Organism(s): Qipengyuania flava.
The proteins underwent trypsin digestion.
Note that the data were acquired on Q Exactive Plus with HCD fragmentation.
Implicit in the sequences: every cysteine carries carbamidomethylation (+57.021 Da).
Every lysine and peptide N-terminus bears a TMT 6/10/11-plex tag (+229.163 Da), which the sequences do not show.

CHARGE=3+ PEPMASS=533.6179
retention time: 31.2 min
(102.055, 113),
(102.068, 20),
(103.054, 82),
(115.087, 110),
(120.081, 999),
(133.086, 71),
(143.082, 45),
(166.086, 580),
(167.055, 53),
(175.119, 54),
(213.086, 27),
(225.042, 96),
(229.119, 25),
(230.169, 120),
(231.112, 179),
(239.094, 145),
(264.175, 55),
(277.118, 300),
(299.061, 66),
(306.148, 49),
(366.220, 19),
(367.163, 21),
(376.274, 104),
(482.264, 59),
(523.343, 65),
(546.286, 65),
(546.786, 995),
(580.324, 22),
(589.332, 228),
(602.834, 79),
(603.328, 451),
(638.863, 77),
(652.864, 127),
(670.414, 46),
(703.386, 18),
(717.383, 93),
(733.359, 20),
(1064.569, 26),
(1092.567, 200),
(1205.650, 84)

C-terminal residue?
Phenylalanine (F)

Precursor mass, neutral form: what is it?
Multiplying (m/z − 1.00728) by 3 gives a neutral mass of 1597.832 Da.

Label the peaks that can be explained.
- imm(E), 102.055
- imm(F), 120.081
- y1+, 166.086
- int(VE), 229.119
- intact tag, 230.169
- y2-H2O+, 277.118
- b6++, 482.264
- b7++, 546.786
- b8++, 603.328
- b9++, 652.864
- b10++, 717.383
- a7+, 1064.569
- b7+, 1092.567
- b8+, 1205.650

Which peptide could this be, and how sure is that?
ERPFFGELVEF
Est. probability: 0.98